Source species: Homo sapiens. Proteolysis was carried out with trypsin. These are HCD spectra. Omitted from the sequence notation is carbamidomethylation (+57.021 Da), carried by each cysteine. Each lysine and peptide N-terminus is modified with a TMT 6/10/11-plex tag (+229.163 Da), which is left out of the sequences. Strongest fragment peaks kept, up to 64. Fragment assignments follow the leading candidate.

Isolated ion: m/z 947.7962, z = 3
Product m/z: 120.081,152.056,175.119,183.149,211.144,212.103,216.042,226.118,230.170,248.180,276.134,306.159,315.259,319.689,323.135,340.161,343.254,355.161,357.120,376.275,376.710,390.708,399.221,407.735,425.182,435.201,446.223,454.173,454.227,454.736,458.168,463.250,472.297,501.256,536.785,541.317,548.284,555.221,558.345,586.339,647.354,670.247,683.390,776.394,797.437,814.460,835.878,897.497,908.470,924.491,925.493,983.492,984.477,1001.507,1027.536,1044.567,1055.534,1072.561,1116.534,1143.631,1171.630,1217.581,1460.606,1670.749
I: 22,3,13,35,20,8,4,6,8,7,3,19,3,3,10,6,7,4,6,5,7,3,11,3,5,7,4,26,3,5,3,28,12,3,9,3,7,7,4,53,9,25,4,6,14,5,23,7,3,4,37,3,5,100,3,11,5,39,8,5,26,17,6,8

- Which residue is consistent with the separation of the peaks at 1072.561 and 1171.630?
  Spacing 99.069 -> valine (V), residue mass 99.068.

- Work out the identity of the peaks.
  175.119 -> y1 +R, 306.159 -> y2 +M, 435.201 -> y3 +E, 548.284 -> y4 +L, 647.354 -> y5 +V, 776.394 -> y6 +E, 1001.507 -> y8 +PQ, 501.256 -> y8²⁺, 1116.534 -> y9 +D, 1217.581 -> y10 +T, 1460.606 -> y11 +Y(ph), 1670.749 -> y13 +PL, 835.878 -> y13²⁺, 343.254 -> b1 +I, 472.297 -> b2 +E, 586.339 -> b3 +N, 683.390 -> b4 +P, 797.437 -> b5 +N, 925.493 -> b6 +Q, 1072.561 -> b7 +F, 1171.630 -> b8 +V, 983.492 -> y8-H2O, 984.477 -> y8-NH3, 908.470 -> b6-NH3, 1055.534 -> b7-NH3, 315.259 -> a1, 558.345 -> a3, 897.497 -> a6, 1044.567 -> a7, 1143.631 -> a8, 183.149 -> int(PL-CO), 211.144 -> int(PL), 212.103 -> int(NP), 226.118 -> int(PQ), 276.134 -> int(QF), 340.161 -> int(PNQ), 355.161 -> int(PQE), 357.120 -> int(LY(ph)), 454.173 -> int(PLY(ph)), 454.227 -> int(PQEV), 458.168 -> int(LY(ph)T), 555.221 -> int(PLY(ph)T), 670.247 -> int(PLY(ph)TD), 120.081 -> immonium F, 216.042 -> immonium Y(ph), 230.170 -> tag ion

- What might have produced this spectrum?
  IENPNQFVPLY(ph)TDPQEVLEMR, very strong, 99%

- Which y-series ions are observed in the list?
  y1, y2, y3, y4, y5, y6, y8, y9, y10, y11 and y13.

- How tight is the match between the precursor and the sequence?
  Error +0.3 ppm vs. calculated m/z 947.7959.

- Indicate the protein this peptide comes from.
  Beta-adducin (ADD2, P35612), residues 479 to 499.

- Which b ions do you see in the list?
  b1, b2, b3, b4, b5, b6, b7 and b8.